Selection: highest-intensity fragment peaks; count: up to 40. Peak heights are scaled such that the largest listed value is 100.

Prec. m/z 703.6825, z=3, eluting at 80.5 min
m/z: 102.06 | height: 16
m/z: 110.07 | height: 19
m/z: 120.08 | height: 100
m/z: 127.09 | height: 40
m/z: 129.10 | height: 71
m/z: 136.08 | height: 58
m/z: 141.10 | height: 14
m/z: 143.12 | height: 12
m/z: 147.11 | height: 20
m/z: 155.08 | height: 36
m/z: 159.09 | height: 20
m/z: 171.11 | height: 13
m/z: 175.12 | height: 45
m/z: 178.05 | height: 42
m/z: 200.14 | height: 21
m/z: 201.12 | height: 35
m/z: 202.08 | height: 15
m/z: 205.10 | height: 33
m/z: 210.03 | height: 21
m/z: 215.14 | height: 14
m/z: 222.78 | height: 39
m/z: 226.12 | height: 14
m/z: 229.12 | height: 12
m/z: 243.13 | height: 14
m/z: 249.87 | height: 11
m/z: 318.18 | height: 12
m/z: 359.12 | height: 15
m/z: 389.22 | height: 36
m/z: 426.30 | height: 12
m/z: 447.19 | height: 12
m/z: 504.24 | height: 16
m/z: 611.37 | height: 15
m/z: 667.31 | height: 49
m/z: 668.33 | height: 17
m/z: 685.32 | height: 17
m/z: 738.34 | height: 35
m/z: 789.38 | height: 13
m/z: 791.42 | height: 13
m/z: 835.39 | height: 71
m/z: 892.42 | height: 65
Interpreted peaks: y1 147.11, y3 389.22, y4 504.24, y5 667.31, y6 738.34, y7 835.39, y8 892.42, b2 205.10, b3 318.18, b7 789.38, y1-H2O 129.10, int(GP-CO) 127.09, int(GL-CO) 143.12, int(GP) 155.08, int(GL) 171.11, int(LS) 201.12, int(SN) 202.08, int(GPA) 226.12, int(LD) 229.12, int(DQD) 359.12, imm. F 120.08, imm. Y 136.08
First choice: FGLLDQDLSNIGPAYDNQK as its M+1 isotope, probability 0.90
Modifications: none
Calculated mass: 2107.0222 Da
Matched intensity: 68%
Measured neutral mass: 2108.026 Da (M+1 peak)
Residues the ladder does not order: F1-G2, L4-D7, L8-I11, N17-Q18

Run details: Material from Homo sapiens was analysed. The sample: material: colon tissue; method: LC-MS/MS, Q Exactive HF. The proteins had been digested by trypsin. These are HCD spectra.